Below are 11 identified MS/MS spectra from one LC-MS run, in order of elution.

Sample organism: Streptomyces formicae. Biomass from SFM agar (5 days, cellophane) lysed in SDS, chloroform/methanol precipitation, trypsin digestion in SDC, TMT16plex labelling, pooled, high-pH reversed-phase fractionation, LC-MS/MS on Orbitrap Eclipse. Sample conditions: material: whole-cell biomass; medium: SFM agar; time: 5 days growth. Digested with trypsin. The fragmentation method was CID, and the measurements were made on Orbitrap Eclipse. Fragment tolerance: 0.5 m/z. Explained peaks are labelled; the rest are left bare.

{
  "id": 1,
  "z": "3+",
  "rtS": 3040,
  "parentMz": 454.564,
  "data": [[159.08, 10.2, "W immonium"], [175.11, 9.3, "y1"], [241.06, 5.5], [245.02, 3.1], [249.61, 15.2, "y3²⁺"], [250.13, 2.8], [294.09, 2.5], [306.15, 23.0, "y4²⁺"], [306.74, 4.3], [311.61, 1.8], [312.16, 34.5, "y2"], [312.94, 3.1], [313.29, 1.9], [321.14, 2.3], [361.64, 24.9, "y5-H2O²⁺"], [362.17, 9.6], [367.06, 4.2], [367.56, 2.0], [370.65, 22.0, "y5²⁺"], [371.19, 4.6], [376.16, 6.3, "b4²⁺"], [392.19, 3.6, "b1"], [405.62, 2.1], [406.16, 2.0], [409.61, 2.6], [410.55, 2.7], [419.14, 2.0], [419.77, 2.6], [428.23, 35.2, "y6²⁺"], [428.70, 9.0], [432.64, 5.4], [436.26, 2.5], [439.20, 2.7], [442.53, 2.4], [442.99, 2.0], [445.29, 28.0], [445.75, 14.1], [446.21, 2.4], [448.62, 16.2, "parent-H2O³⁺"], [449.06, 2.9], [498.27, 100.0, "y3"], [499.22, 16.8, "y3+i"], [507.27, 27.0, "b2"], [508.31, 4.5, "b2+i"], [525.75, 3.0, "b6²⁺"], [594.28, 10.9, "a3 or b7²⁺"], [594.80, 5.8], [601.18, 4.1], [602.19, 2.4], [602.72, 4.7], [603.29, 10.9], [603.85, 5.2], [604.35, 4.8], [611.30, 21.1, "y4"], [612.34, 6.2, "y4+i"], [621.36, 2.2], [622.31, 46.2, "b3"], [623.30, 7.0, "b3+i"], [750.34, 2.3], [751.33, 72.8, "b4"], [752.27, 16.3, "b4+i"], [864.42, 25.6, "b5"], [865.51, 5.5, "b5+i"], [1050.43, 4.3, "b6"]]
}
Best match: [+304.2071]-SDDELWHR
Reliability: very strong
Molecular formula: C53[13C]7H89N15[15N]2O19; Bonds covered: 7 of 7; Precursor neutral mass: 1360.670 Da

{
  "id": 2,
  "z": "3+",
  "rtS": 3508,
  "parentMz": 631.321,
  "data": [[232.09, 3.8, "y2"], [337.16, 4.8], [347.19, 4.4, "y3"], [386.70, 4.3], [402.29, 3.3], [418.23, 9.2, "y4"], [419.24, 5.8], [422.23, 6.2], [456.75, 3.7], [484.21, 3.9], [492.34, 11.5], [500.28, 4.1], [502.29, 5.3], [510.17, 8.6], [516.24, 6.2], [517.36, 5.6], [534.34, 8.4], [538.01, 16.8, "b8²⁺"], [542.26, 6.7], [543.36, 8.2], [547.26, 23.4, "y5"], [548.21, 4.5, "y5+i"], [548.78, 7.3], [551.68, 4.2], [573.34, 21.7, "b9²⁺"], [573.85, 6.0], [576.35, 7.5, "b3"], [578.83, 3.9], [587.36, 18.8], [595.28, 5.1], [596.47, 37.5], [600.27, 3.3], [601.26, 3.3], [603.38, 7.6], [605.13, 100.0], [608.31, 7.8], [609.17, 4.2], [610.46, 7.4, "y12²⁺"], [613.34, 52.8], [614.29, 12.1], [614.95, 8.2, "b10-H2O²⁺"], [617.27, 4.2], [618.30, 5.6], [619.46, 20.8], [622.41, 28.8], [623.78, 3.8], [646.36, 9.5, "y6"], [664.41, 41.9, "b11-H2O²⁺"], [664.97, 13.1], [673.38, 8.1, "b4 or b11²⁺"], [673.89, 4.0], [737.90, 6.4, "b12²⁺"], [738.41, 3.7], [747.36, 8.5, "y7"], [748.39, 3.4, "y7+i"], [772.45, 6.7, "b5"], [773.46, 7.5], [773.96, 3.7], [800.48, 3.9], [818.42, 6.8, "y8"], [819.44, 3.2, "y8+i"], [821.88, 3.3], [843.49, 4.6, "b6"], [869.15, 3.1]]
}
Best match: [+304.2071]-GDVPVAC[+57.0215]AATVEADGR
Reliability: strong
Molecular formula: C72[13C]7H131N21[15N]2O28S; Bonds covered: 11 of 15; Precursor neutral mass: 1890.941 Da

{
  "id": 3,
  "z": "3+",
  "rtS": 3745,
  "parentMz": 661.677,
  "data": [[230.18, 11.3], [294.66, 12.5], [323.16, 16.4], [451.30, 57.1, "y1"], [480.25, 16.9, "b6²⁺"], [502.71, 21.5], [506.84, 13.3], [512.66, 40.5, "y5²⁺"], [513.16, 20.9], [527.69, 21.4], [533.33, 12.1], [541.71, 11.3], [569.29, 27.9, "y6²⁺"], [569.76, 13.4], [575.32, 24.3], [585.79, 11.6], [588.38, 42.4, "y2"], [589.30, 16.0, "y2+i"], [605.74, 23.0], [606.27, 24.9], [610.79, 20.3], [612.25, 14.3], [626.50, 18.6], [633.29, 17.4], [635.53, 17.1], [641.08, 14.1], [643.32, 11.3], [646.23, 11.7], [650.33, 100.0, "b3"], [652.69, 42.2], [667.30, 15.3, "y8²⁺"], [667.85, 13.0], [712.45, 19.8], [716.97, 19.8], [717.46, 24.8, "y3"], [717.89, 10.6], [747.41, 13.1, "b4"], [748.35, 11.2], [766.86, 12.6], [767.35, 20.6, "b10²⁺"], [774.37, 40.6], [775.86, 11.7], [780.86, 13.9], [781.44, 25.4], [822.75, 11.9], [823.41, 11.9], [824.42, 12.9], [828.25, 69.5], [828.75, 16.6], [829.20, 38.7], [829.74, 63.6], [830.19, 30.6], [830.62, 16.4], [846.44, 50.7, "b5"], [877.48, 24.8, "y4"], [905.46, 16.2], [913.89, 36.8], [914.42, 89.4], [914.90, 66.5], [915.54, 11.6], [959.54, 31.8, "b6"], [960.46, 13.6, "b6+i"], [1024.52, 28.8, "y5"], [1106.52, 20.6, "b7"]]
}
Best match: [+304.2071]-DDDPVIFC[+57.0215]EHK[+304.2071]
Reliability: very strong
Molecular formula: C75[13C]14H137N17[15N]4O27S; Bonds covered: 8 of 10; Precursor neutral mass: 1982.009 Da

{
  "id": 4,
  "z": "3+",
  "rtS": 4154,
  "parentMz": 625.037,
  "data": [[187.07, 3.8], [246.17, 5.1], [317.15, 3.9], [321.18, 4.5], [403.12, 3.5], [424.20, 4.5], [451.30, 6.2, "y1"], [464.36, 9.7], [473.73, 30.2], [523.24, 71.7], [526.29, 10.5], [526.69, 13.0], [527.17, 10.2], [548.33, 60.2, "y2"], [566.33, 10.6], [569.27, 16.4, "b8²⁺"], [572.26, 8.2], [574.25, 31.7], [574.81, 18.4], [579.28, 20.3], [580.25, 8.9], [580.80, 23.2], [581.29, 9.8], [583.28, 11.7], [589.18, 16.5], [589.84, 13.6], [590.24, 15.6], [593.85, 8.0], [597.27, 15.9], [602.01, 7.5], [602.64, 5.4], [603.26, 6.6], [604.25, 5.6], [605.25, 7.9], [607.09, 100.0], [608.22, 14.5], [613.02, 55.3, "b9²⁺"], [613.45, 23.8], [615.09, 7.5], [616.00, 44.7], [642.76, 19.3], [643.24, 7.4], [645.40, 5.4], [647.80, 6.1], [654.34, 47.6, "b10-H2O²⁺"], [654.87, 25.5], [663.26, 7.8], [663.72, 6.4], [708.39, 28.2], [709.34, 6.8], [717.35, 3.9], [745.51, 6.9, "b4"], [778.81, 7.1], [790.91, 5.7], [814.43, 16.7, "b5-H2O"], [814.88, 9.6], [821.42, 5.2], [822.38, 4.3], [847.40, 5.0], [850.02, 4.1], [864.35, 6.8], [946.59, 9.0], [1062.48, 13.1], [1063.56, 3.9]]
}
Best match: [+304.2071]-TIILSTGM[+15.9949]STPK[+304.2071]
Reliability: strong
Molecular formula: C70[13C]14H147N15[15N]4O25S; Bonds covered: 5 of 11; Precursor neutral mass: 1872.089 Da

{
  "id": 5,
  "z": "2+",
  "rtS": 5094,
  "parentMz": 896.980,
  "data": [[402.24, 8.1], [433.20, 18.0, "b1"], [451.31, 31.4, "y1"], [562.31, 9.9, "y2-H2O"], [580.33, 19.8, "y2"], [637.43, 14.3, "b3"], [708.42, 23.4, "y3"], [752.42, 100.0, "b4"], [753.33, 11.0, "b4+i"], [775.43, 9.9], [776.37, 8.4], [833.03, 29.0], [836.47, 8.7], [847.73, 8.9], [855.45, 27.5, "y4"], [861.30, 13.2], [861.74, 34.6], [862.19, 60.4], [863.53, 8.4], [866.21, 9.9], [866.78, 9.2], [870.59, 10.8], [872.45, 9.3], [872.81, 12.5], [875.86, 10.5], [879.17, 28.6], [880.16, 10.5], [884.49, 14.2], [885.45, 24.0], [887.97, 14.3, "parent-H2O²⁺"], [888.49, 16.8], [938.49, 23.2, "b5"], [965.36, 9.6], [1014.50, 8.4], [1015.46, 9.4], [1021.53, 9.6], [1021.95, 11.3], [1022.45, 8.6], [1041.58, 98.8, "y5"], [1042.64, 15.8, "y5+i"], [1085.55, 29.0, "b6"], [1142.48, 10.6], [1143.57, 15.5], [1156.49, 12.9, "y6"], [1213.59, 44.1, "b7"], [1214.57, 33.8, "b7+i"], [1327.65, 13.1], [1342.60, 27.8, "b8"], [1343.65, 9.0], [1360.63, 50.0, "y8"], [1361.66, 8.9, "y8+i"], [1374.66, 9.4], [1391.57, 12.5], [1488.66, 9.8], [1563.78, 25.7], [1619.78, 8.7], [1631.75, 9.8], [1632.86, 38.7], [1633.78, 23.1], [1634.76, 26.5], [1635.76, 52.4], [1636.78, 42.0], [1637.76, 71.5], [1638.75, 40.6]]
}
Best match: [+304.2071]-QGFDWFQEK[+304.2071]
Reliability: very strong
Molecular formula: C72[13C]14H123N15[15N]4O22; Bonds covered: 7 of 8; Precursor neutral mass: 1791.945 Da

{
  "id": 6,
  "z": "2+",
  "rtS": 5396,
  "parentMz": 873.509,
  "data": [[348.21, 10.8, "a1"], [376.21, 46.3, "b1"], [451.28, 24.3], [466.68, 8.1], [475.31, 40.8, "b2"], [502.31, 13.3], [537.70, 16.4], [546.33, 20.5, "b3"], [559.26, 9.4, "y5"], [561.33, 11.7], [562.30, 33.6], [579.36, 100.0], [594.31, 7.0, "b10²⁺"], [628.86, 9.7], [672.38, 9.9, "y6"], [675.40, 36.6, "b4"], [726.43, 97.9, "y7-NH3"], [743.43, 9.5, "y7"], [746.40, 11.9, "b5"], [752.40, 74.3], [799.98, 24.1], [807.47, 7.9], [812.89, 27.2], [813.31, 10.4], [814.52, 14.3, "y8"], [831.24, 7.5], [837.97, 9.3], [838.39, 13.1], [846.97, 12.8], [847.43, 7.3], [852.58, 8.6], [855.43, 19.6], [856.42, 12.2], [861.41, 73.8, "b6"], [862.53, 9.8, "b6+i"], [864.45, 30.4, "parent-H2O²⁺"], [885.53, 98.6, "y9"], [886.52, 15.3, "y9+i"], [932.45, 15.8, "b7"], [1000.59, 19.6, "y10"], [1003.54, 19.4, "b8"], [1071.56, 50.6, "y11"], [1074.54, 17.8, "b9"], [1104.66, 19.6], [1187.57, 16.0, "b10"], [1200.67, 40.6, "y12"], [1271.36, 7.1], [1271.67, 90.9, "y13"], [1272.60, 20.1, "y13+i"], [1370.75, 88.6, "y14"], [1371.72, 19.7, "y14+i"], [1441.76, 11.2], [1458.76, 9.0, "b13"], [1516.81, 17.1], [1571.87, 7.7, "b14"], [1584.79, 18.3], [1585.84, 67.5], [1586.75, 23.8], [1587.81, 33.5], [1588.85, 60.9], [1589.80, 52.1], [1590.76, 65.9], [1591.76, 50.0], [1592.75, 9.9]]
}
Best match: [+304.2071]-AVAEADAAALSLALR
Reliability: very strong
Molecular formula: C70[13C]7H133N19[15N]2O24; Bonds covered: 12 of 14; Precursor neutral mass: 1745.003 Da

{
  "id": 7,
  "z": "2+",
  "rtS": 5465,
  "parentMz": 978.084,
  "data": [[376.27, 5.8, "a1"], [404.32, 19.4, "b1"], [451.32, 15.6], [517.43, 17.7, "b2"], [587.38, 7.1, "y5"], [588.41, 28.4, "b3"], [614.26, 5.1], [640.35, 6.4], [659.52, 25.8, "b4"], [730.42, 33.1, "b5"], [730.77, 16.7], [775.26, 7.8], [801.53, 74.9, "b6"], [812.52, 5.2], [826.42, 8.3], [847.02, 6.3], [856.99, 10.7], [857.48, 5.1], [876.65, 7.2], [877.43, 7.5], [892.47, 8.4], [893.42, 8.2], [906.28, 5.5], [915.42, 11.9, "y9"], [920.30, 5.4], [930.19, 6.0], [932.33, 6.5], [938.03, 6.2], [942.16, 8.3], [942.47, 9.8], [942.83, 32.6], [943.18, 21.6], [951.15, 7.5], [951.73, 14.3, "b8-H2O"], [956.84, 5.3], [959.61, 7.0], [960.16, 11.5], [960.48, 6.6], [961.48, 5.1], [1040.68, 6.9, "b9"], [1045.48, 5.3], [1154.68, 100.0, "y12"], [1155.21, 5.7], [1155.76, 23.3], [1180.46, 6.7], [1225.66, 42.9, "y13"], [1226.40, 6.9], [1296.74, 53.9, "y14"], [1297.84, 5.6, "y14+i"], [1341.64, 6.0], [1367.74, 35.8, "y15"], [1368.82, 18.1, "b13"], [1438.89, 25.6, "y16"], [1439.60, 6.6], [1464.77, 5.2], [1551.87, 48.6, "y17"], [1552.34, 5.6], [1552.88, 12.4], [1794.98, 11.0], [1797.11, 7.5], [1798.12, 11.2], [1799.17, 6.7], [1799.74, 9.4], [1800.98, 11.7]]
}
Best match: [+304.2071]-VLAAAAPAAGAAELVISR
Reliability: strong
Molecular formula: C81[13C]7H152N22[15N]2O25; Bonds covered: 8 of 17; Precursor neutral mass: 1954.153 Da

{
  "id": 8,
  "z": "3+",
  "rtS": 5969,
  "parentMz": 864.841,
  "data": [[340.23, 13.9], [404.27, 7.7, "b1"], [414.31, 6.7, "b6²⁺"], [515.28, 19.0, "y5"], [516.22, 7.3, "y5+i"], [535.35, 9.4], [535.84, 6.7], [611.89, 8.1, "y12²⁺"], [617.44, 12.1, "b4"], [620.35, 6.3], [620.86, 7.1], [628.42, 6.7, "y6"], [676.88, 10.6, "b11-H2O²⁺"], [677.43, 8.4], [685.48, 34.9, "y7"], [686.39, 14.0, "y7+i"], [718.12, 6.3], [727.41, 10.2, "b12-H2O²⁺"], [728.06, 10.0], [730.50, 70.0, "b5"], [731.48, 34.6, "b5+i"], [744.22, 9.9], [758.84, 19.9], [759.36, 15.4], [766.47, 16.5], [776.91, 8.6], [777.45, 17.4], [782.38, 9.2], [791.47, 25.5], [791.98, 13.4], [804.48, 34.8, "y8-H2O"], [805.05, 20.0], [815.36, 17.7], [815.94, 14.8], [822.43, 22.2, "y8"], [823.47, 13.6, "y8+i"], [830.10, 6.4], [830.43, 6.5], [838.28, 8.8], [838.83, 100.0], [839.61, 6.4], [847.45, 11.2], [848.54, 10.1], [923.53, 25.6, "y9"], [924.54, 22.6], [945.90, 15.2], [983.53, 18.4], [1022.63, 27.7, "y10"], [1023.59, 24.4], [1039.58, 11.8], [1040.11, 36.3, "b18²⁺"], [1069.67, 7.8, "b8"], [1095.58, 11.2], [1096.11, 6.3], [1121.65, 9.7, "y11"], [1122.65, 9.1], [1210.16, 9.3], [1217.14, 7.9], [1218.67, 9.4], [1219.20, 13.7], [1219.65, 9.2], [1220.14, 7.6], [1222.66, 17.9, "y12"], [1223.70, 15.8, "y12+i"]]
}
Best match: [+304.2071]-VAAALPLESTLTVVTHGLPTAAR
Reliability: very strong
Molecular formula: C110[13C]7H199N29[15N]2O34; Bonds covered: 13 of 22; Precursor neutral mass: 2591.501 Da

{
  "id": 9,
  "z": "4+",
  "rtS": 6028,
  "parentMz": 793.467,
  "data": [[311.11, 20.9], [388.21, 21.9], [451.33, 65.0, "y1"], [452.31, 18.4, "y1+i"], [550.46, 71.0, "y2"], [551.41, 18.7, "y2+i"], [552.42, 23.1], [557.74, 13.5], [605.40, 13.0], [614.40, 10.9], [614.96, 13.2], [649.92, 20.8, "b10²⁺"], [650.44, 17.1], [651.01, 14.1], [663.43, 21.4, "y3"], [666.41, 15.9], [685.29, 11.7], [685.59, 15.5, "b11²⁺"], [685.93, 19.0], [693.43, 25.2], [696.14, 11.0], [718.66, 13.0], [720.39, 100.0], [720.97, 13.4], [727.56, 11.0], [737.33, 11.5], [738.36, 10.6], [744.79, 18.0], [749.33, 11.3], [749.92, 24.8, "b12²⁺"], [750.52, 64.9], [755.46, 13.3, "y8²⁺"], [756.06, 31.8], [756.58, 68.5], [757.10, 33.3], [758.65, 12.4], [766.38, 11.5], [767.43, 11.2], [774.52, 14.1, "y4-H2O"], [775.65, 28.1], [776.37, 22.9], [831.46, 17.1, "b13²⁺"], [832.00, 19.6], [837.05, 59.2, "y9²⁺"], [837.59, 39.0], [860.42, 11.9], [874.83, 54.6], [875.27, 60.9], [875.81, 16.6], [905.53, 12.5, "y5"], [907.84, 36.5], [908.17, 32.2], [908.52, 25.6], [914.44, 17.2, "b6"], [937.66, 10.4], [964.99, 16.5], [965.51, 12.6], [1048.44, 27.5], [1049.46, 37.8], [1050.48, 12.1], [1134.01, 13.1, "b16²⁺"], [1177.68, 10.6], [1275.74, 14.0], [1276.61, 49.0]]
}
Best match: [+304.2071]-QIAPSLEAIAAEYGDK[+304.2071]IEIVK[+304.2071]
Reliability: strong
Molecular formula: C126[13C]21H243N27[15N]6O42; Bonds covered: 9 of 20; Precursor neutral mass: 3169.839 Da

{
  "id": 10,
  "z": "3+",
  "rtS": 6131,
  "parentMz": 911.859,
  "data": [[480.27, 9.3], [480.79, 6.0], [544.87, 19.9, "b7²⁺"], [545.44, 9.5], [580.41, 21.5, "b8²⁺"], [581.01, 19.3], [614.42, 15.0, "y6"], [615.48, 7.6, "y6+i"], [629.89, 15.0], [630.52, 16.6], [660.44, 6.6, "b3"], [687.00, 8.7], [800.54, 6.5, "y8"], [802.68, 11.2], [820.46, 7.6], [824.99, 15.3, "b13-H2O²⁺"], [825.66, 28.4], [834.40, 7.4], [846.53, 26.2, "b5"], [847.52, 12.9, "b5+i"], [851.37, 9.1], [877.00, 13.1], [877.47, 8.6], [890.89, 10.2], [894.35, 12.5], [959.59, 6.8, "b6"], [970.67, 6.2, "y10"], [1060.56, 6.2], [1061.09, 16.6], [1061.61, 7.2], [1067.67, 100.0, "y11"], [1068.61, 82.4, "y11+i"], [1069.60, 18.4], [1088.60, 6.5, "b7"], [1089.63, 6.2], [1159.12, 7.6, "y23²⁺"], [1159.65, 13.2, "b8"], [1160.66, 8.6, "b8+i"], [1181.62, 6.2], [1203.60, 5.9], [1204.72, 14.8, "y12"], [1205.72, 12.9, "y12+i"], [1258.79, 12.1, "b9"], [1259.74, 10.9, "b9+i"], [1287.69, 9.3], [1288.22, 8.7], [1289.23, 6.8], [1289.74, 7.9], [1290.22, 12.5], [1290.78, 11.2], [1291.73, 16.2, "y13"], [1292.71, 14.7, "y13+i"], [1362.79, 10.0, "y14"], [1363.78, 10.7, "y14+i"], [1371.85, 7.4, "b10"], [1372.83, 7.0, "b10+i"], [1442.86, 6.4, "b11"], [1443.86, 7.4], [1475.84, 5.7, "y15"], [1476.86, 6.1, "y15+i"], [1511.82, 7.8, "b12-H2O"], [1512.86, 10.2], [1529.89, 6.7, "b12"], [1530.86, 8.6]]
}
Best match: [+304.2071]-IELGEIEAVLASHPAVADAAVVVR
Reliability: strong
Molecular formula: C116[13C]7H206N30[15N]2O37; Bonds covered: 14 of 23; Precursor neutral mass: 2732.555 Da

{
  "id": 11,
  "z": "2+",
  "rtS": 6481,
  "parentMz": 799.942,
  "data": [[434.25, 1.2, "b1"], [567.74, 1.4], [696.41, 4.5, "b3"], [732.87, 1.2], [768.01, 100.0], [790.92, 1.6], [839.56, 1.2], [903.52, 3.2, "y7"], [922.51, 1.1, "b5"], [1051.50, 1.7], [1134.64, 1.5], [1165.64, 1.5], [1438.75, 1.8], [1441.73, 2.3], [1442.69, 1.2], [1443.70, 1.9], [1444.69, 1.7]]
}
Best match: [+304.2071]-EFDLLEM[+15.9949]LLR
Reliability: strong
Molecular formula: C66[13C]7H120N14[15N]2O21S; Bonds covered: 3 of 9; Precursor neutral mass: 1597.869 Da